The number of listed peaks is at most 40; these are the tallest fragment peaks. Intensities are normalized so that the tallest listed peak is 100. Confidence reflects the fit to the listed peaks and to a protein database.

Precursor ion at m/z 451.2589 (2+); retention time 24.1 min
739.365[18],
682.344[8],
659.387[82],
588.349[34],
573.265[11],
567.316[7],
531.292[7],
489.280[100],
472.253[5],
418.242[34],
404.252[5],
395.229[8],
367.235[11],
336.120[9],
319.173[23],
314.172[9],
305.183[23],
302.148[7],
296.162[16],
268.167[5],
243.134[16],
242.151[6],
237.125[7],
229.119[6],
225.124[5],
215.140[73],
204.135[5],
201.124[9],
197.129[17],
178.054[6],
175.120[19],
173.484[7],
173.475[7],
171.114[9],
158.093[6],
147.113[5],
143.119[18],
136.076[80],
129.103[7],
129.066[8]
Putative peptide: EIAVAVGSR (0.99)
Modifications: none; Elemental formula: C38H68N12O13; Calculated mass: 900.5029 Da; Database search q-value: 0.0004; Precursor neutral mass: 900.503 Da; Order not fixed by the main ion series: E1-I2, G7-S8
Peak identities: 489.280 -> y5, 659.387 -> y7, 215.140 -> a2, 588.349 -> y6, 418.242 -> y4, 319.173 -> y3, 175.120 -> y1, 143.119 -> AV-CO internal, 296.162 -> b3-H2O, 243.134 -> b2, 314.172 -> b3, 171.114 -> AV internal, 395.229 -> b4-H2O, 302.148 -> y3-NH3, 158.093 -> y1-NH3, 242.151 -> AVA internal, 472.253 -> y5-NH3, 225.124 -> b2-H2O

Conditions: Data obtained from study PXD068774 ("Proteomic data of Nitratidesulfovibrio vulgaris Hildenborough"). Source organism: Nitratidesulfovibrio vulgaris str. Hildenborough. Conditions of this sample: strain: Hildenborough DSM 644; material: whole cell pellet; treatment: no sulfamethoxazole; dose: 0 µM; medium: hydrogen, acetate, sulfate; time: day 31, late stationary phase; extract: tryptic digest of crude extract. The peptides result from digestion with trypsin. Instrument = Orbitrap Fusion; fragmentation = HCD.